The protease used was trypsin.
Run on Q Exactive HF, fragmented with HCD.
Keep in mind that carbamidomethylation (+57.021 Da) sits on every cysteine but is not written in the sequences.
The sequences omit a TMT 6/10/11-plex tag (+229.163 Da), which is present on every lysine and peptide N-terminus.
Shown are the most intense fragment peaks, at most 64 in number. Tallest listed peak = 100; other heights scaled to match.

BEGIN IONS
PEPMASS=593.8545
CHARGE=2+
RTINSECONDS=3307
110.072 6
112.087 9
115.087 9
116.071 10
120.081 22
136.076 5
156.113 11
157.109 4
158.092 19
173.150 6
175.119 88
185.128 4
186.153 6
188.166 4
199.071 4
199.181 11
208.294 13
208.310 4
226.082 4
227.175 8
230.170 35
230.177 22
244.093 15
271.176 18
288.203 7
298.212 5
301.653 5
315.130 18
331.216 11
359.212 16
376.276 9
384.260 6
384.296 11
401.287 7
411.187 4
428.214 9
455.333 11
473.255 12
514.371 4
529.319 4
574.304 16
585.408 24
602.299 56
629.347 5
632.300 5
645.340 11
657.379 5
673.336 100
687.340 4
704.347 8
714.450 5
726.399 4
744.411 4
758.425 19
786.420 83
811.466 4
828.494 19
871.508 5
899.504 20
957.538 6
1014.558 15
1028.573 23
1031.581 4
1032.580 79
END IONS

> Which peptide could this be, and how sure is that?
ENEALLLR
Conf.: 99%

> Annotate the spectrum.
673.336,b(4)
175.119,y(1)
786.420,b(5)
602.299,b(3)
230.170,tag ion
585.408,y(5)
899.504,b(6)
158.092,y(1)-NH3
828.494,y(7)
758.425,a(5)
315.130,int(NEA)
271.176,y(2)-NH3
359.212,b(1)
574.304,a(3)
244.093,int(NE)
473.255,b(2)
199.181,int(LL-CO)
645.340,a(4)
331.216,a(1)
112.087,imm. R-NH3
428.214,int(NEAL)
227.175,int(LL)
288.203,y(2)
401.287,y(3)
384.260,y(3)-NH3
298.212,int(ALL)
714.450,y(6)
871.508,a(6)
514.371,y(4)
226.082,int(NE-H2O)
185.128,int(AL)
811.466,y(7)-NH3
157.109,y(1)-H2O

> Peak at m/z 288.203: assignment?
That's y(2) at m/z 288.203, in other words the last 2 residues (LR), charge 1+.

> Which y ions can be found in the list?
y1, y2, y3, y4, y5, y6 and y7.